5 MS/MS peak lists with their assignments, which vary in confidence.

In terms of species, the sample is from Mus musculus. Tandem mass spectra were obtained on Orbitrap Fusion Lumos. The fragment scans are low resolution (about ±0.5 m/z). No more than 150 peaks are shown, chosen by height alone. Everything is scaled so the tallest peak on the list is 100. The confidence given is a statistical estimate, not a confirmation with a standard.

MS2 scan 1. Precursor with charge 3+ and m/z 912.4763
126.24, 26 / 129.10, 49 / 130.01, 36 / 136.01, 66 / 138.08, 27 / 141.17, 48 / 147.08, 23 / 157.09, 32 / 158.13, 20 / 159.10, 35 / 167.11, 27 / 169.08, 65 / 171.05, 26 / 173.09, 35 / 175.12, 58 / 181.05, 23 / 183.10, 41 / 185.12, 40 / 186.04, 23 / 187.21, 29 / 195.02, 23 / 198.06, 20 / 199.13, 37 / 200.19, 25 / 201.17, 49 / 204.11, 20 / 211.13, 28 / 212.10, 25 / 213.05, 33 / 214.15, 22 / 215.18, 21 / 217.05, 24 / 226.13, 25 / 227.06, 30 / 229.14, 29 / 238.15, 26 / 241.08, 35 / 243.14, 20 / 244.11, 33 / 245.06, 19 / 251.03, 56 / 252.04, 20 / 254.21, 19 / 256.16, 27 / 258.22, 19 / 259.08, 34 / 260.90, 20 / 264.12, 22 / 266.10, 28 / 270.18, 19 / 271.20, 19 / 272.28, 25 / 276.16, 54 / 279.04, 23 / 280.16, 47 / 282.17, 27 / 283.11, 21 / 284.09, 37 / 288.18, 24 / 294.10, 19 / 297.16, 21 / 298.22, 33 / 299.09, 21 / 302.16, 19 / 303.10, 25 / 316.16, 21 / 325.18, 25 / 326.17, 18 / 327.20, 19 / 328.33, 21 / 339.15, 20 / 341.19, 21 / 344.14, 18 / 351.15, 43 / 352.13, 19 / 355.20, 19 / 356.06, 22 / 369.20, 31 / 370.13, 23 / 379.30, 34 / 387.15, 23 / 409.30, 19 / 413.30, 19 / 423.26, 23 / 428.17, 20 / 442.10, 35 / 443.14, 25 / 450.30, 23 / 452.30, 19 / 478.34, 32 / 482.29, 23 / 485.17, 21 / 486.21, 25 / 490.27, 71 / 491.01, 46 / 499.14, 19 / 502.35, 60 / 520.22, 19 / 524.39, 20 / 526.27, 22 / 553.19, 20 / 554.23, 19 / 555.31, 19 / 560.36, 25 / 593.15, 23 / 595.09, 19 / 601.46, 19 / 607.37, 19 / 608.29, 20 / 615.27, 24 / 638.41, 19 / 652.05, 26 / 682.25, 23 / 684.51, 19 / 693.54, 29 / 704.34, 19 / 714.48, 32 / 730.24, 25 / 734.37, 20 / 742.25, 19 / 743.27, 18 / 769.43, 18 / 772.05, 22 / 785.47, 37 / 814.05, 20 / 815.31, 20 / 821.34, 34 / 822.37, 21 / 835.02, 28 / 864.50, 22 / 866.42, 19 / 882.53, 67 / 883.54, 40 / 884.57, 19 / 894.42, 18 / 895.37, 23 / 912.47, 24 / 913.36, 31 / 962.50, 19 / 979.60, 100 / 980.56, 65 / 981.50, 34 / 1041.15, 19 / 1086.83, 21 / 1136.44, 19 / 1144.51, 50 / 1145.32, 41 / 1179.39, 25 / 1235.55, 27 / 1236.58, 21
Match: no confident match

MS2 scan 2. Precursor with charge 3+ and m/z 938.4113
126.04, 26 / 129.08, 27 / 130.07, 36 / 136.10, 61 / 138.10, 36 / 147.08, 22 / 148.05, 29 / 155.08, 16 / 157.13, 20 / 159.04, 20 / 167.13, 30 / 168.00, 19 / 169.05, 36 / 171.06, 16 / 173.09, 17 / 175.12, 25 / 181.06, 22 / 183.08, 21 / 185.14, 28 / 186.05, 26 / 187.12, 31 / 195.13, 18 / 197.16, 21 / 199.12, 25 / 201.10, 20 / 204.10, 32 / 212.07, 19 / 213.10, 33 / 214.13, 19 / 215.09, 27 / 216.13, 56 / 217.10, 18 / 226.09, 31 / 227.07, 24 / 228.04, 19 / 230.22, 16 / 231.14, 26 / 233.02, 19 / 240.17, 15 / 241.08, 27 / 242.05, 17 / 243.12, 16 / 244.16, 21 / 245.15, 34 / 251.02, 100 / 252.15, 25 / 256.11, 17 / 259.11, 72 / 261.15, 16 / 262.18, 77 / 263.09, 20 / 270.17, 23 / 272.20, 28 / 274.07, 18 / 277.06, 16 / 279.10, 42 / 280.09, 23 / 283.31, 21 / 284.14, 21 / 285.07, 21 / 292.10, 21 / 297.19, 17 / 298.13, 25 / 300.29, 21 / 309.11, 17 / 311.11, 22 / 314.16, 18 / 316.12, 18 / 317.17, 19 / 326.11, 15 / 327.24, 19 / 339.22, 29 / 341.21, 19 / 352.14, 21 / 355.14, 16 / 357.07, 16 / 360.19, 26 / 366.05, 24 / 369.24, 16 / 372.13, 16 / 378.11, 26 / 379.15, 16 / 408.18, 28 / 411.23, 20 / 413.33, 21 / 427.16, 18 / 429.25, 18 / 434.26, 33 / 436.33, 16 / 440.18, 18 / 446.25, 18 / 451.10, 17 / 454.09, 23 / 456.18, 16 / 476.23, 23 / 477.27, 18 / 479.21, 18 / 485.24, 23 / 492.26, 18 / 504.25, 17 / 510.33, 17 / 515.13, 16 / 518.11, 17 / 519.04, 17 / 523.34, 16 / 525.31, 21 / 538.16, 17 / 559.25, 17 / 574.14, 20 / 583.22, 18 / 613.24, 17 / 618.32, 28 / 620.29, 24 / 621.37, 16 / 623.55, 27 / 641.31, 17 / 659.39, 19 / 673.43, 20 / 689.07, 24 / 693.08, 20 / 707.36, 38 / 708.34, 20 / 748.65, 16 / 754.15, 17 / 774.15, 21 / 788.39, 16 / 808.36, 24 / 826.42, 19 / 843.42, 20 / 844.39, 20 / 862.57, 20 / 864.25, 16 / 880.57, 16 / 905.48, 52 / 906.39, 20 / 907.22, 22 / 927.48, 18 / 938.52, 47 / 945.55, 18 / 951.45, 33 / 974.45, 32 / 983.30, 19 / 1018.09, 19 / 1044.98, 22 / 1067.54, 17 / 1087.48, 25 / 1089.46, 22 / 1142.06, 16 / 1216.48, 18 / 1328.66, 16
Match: none found

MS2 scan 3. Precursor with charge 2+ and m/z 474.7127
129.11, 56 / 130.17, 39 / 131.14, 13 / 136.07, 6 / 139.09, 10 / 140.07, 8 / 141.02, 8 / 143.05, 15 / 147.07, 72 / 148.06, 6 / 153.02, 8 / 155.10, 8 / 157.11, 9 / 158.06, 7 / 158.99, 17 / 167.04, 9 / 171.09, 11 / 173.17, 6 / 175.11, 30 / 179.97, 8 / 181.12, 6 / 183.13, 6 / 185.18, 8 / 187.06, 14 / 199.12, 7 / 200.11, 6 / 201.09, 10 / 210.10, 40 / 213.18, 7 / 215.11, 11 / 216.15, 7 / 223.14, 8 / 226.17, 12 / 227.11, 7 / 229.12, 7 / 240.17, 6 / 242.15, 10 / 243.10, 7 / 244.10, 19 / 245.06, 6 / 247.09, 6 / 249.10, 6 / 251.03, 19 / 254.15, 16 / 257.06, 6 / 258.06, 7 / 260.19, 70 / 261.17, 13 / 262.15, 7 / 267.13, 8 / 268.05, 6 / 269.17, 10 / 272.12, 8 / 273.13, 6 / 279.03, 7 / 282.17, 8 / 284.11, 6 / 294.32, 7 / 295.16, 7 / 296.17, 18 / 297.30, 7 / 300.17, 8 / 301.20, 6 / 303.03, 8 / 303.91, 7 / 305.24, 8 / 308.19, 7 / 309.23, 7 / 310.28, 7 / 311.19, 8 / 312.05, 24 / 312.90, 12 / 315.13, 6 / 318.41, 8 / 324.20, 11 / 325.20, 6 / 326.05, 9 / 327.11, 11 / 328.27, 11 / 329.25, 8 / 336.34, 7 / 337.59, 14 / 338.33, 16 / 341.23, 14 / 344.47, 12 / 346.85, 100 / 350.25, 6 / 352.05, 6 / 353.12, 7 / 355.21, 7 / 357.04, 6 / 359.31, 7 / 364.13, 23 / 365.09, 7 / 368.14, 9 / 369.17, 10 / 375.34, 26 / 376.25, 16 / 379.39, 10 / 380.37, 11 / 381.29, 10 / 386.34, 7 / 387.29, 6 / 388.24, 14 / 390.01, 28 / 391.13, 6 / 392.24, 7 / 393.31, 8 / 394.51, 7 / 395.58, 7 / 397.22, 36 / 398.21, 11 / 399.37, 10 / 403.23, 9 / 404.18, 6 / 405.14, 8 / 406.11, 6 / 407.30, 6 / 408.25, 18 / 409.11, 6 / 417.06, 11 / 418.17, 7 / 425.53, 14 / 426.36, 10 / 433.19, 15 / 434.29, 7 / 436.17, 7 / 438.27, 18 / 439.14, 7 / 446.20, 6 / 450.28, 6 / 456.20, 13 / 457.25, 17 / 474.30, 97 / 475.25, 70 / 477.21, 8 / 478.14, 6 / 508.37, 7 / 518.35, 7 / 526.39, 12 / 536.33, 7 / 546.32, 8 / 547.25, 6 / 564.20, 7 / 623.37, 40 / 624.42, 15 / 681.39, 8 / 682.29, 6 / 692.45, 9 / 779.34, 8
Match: GTS(+79.97)PEHLK [90%]
Assignments: y1 (147.07); y2 (260.19); y3 (397.22); y4 (526.39); y5 (623.37); b2 (158.99); b3 (326.05); y1-H2O (129.11); y2-H2O (242.15); y6-H3PO4^2 (346.85); b2-H2O (141.02); y3 isotope (398.21); y5 isotope (624.42)

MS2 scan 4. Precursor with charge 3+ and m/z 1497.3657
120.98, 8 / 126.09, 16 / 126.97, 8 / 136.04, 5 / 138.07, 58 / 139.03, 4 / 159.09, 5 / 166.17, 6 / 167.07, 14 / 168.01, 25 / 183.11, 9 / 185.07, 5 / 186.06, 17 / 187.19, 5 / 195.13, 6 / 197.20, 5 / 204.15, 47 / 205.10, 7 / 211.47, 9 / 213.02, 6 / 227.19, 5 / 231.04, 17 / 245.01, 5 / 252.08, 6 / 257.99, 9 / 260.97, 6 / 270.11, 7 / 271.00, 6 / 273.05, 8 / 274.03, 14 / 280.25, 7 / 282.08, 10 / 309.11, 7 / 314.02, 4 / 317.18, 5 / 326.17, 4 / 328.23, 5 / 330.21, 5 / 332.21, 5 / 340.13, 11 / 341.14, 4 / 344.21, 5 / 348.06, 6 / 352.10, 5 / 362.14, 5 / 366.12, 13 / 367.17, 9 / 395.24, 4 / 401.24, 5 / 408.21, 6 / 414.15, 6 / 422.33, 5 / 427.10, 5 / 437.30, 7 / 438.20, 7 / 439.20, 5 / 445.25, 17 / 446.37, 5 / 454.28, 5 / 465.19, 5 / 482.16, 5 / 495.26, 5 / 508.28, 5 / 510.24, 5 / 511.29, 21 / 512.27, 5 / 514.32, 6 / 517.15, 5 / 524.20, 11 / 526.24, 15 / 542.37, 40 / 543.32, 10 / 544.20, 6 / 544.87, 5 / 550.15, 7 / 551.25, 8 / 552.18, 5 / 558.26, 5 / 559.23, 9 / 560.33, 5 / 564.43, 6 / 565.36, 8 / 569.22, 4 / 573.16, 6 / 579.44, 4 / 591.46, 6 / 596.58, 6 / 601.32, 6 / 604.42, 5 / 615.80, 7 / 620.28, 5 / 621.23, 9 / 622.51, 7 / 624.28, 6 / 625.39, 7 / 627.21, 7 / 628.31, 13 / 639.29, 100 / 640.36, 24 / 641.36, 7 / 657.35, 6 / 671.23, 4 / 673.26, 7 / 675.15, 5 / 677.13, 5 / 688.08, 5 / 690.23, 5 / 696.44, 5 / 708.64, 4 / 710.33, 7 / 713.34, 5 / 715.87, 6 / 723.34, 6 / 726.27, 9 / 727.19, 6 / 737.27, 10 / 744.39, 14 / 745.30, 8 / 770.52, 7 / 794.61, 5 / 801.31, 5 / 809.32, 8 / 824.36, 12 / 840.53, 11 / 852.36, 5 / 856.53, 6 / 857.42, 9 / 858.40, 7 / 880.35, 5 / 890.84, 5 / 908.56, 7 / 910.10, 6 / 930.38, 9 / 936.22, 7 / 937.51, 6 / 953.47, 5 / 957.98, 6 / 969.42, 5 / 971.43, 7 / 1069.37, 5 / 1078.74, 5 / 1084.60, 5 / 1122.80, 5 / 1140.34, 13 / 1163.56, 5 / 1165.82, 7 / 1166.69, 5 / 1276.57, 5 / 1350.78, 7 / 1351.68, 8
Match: none found

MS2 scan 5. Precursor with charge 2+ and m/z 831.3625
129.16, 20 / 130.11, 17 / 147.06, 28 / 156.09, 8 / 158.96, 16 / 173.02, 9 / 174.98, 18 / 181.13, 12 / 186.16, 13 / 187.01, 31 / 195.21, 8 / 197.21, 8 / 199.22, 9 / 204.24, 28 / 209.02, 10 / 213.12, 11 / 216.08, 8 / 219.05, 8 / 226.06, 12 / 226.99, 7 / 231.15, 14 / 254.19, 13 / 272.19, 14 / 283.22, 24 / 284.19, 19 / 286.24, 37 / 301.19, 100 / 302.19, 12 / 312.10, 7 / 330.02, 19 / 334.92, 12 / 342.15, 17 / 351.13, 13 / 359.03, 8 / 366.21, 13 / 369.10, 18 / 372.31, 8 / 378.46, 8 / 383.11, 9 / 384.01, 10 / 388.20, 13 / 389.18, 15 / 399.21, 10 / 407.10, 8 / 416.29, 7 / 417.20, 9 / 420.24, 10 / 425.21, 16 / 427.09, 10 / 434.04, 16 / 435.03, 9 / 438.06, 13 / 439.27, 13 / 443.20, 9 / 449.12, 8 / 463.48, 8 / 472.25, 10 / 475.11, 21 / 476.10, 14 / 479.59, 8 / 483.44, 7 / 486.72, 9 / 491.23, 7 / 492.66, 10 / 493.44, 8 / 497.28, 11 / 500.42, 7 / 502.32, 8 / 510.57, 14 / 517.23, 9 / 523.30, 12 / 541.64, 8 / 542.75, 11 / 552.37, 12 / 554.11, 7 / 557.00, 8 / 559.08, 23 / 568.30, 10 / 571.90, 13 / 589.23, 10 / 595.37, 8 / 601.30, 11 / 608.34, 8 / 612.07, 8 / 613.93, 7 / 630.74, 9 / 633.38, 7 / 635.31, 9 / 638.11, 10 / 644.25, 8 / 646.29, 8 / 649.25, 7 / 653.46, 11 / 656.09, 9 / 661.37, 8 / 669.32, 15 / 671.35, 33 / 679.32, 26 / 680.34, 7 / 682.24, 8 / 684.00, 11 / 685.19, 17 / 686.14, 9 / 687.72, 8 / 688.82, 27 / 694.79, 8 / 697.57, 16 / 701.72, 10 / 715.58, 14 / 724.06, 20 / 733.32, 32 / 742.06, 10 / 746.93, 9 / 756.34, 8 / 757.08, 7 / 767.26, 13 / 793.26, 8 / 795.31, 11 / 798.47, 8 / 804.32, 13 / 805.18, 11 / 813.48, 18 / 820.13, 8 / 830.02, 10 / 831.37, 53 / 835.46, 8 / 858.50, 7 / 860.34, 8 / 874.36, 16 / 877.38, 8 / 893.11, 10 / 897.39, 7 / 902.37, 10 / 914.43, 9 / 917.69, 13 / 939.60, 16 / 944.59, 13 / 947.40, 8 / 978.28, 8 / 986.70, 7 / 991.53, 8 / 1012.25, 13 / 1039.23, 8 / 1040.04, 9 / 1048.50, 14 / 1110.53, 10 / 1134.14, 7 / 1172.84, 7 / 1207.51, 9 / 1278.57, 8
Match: DAVTEGNHS(+79.97)PVSSPGK [98%]
Assignments: y1 (147.06); y2 (204.24); y3 (301.19); y4 (388.20); y7 (671.35); b2 (187.01); b3 (286.24); y9-H3PO4 (877.38); y10-H3PO4 (991.53); y11-H3PO4 (1048.50); y13-H3PO4 (1278.57); b4-H2O (369.10); b7-H2O (669.32); a2 (158.96)